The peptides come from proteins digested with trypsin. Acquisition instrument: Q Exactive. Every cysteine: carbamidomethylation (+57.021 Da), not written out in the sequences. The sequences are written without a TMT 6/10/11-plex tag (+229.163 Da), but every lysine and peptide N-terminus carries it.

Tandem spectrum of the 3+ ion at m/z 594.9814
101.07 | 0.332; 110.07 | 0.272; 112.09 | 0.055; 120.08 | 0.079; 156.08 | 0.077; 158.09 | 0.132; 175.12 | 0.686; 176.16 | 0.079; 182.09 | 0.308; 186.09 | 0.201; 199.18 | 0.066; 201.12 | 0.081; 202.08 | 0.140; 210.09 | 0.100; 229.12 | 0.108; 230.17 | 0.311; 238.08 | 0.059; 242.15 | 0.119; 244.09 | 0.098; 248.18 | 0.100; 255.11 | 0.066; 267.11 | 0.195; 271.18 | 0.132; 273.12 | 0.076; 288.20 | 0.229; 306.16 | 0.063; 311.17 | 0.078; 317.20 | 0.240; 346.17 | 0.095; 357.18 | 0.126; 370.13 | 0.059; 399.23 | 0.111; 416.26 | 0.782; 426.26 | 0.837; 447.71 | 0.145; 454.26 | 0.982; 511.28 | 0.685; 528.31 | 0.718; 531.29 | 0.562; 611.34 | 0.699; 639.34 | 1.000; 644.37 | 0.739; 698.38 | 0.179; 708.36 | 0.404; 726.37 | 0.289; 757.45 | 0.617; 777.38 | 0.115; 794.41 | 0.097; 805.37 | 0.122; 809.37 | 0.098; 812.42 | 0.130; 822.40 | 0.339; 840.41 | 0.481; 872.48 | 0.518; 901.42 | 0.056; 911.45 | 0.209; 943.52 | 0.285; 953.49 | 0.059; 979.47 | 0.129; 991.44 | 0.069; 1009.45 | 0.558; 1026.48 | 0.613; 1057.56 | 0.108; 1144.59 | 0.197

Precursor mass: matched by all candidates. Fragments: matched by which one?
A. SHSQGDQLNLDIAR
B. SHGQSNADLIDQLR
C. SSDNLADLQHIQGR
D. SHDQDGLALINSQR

B
Matching the b and y ions to the spectrum gives 5 for A, 18 for B, 2 for C and 3 for D.

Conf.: 99%
Explained peaks: 101.07 -> immonium Q, 110.07 -> immonium H, 112.09 -> immonium R-NH3, 158.09 -> y1-NH3, 175.12 -> y1, 186.09 -> internal GQ, 201.12 -> internal DL-CO, 202.08 -> internal SN, 229.12 -> internal DL, 230.17 -> whole tag, 244.09 -> internal DQ, 255.11 -> internal GQS-H2O, 271.18 -> y2-NH3, 273.12 -> internal GQS, 288.20 -> y2, 311.17 -> b4-H2O++, 317.20 -> b1, 357.18 -> internal IDQ, 399.23 -> y3-NH3, 416.26 -> y3, 426.26 -> a2, 447.71 -> b7-NH3++, 454.26 -> b2, 511.28 -> b3, 531.29 -> y4, 611.34 -> a4, 639.34 -> b4, 644.37 -> y5, 698.38 -> a5, 708.36 -> b5-H2O, 726.37 -> b5, 757.45 -> y6, 812.42 -> a6, 822.40 -> b6-H2O, 840.41 -> b6, 872.48 -> y7, 911.45 -> b7, 943.52 -> y8, 1009.45 -> b8-NH3, 1026.48 -> b8, 1057.56 -> y9, 1144.59 -> y10